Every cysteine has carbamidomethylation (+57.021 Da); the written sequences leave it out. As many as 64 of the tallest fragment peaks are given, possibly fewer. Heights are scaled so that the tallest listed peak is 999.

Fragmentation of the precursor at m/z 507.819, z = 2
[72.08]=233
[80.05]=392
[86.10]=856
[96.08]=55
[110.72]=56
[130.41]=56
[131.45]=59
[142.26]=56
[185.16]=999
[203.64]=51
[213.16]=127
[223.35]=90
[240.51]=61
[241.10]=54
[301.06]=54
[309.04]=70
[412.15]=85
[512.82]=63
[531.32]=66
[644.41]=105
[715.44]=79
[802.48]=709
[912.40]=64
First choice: LVSALVERK, 99%
Molecular formula: C45H83N13O13 | Share of listed intensity explained: 71% | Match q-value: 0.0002 | From protein: Putative CPISPR-associated protein Cas7 (cas7-1, A0A060HS64) | Organism: Nitrososphaera viennensis | Observed mass: 1013.623 Da
Peak labels:
mz,ion
72.08,imm(V)
86.10,imm(L/I)
185.16,a2
213.16,b2
531.32,y4
644.41,y5
715.44,y6
802.48,y7

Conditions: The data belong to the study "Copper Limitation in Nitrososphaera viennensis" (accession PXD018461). Sample species: Nitrososphaera viennensis EN76. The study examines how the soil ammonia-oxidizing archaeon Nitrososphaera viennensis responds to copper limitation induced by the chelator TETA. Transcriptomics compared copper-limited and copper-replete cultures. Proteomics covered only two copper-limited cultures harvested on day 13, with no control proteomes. Sample conditions: strain: EN76; material: cells; treatment: copper limitation (TETA chelator); time: 13 days; extract: TRIzol protein extract. The proteins underwent trypsin digestion. Acquired on Q Exactive Plus. Multiply charged fragments may be listed at their singly charged m/z, since the data were charge-deconvoluted.